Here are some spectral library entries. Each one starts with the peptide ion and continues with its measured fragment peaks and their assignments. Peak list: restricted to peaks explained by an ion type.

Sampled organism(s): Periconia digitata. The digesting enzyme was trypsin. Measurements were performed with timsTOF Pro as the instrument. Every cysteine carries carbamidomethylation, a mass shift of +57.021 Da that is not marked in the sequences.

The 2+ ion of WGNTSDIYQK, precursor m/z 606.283
1025.490 [100.00] [y9]
968.462 [62.55] [y8]
753.374 [35.13] [y6]
854.421 [31.74] [y7]
666.341 [29.20] [y5]
757.315 [27.59] [b7-NH3]
438.227 [25.81] [y3]
597.275 [17.29] [precursor-H2O²⁺]
551.309 [14.42] [y4]
1007.455 [13.88] [y9-H2O]
644.226 [11.44] [b6-NH3]
459.198 [5.56] [b4]
951.457 [5.53] [y8-NH3]
937.409 [5.52] [b8]
484.739 [4.32] [y8²⁺]
358.146 [3.79] [b3]
Posterior probability: 99%

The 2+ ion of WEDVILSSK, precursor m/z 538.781
761.435 [100.00] [y7]
890.474 [92.29] [y8]
646.409 [24.19] [y6]
434.256 [16.70] [y4]
547.343 [12.99] [y5]
872.466 [5.75] [y8-H2O]
431.150 [3.63] [b3]
Posterior probability: 99%

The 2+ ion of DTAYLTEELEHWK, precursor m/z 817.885
1071.508 [100.00] [y8]
1184.591 [70.05] [y9]
1347.649 [55.55] [y10]
709.846 [36.59] [y11²⁺]
451.177 [33.49] [b4]
1329.630 [29.31] [y10-H2O]
970.461 [24.53] [y7]
564.263 [22.80] [b5]
841.419 [18.32] [y6]
1166.566 [17.69] [y9-H2O]
423.185 [17.00] [a4]
712.374 [15.10] [y5]
1519.738 [14.84] [y12]
1053.491 [12.16] [y8-H2O]
470.245 [11.37] [y3]
270.104 [9.23] [b3-H2O]
Posterior probability: 99%